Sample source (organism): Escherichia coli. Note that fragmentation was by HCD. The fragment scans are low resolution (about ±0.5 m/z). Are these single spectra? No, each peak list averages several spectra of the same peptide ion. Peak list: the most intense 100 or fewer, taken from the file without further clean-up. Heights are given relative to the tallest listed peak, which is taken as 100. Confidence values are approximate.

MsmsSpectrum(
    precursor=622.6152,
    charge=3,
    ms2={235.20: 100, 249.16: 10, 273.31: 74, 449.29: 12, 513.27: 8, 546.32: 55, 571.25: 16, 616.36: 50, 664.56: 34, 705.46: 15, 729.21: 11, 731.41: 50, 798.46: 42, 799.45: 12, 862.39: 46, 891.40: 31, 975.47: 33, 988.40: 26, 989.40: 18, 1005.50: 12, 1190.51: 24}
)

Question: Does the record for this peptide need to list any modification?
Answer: Yes, namely carbamidomethylation on C9.

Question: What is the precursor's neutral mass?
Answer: With 1.00728 as the proton mass, (m/z − 1.00728) × 3 = 1864.824 Da.

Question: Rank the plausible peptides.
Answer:
1) YVFEHADIC(+57.02)DAPAMAR, 99%

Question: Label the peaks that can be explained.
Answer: 273.31 = y5 2+, 616.36 = y6, 731.41 = y7, 891.40 = y8, 1190.51 = y11, 664.56 = y12 2+, 862.39 = b7, 975.47 = b8, 235.20 = a2, 729.21 = y13 2+ or b6-H2O